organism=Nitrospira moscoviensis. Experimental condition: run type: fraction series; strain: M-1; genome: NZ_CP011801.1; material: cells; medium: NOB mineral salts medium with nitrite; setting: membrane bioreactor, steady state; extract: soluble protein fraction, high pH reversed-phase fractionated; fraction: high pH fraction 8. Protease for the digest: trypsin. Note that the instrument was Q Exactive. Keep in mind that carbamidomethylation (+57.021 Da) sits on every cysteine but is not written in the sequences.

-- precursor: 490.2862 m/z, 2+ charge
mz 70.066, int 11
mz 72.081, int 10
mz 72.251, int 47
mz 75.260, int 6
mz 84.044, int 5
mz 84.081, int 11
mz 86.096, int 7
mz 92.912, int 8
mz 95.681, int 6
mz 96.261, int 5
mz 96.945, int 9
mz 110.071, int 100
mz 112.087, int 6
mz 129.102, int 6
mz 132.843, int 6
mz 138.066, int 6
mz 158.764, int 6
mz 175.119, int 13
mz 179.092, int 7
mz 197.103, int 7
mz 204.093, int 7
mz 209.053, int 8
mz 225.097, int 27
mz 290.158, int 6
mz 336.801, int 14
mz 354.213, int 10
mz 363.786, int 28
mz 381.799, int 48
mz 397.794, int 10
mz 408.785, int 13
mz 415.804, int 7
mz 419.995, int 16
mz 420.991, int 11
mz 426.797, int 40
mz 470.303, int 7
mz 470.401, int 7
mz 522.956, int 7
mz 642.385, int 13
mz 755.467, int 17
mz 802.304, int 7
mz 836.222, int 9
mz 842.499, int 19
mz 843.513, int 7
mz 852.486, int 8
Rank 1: HSLATVPVR
Est. probability: 99%
Modified residues: none
Chemical formula: C43H74N14O12
Calculated mass: 978.5611 Da
Precursor error: -3.3 ppm
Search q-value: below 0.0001
Protein match: Zinc metalloprotease (NITMOv2_0527, A0A0K2G7N7)
Residues: 253-261
Taxon: Nitrospira moscoviensis
Measured neutral mass: 978.558 Da
Stretches of unproven order: A4-T5, V6-V8
Identified fragments:
* 110.071 = H immonium
* 225.097 = b2
* 842.499 = y8
* 755.467 = y7
* 642.385 = y6
* 175.119 = y1
* 70.066 = P immonium
* 72.081 = V immonium
* 354.213 = y3-NH3
* 470.303 = y4
* 197.103 = a2
* 86.096 = L/I immonium
* 112.087 = R-NH3 immonium